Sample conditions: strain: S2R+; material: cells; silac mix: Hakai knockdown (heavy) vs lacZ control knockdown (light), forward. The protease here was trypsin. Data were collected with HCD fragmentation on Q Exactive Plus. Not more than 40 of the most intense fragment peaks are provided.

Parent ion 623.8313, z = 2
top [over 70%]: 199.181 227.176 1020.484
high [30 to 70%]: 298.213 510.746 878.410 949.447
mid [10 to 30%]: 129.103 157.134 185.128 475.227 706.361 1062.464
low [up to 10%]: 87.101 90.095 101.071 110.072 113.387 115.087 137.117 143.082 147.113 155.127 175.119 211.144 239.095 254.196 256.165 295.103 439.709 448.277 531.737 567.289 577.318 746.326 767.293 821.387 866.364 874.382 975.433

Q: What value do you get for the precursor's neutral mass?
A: (m/z − 1.00728) × 2 = 1245.648 Da.

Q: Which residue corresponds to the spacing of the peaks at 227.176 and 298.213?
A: gap=71.037; residue=alanine (A); residue mass=71.037

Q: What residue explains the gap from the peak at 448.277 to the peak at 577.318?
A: The gap comes to 129.041. The residue that fits is glutamate (E), residue mass 129.043.

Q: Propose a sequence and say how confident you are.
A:
  LLAAGDEEGHVK[Label:13C(6)15N(2)], 99%

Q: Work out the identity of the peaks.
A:
| m/z | ion |
|---|---|
| 199.181 | a2 |
| 1020.484 | y10 |
| 227.176 | b2 |
| 878.410 | y8 |
| 949.447 | y9 |
| 510.746 | y10^2 |
| 298.213 | b3 |
| 157.134 | internal LA-CO |
| 185.128 | internal LA |
| 475.227 | y9^2 |
| 706.361 | y6 |
| 143.082 | internal AA |
| 567.289 | y11^2 |
| 155.127 | y1 |
| 821.387 | y7 |
| 110.072 | imm(H) |
| 137.117 | y1-H2O |
| 577.318 | y5 |
| 439.709 | y8^2 |
| 448.277 | y4 |
| 254.196 | y2 |
| 115.087 | internal AA-CO |
| 256.165 | internal LAA |

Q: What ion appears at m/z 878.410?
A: The peak at m/z 878.410 is assigned to y8, which represents the last 8 residues (GDEEGHVK), charge 1+.

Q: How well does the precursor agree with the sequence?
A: The calculated m/z comes out at 623.8295, for an error of +2.9 ppm.

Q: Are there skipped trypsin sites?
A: Missed cleavages: none.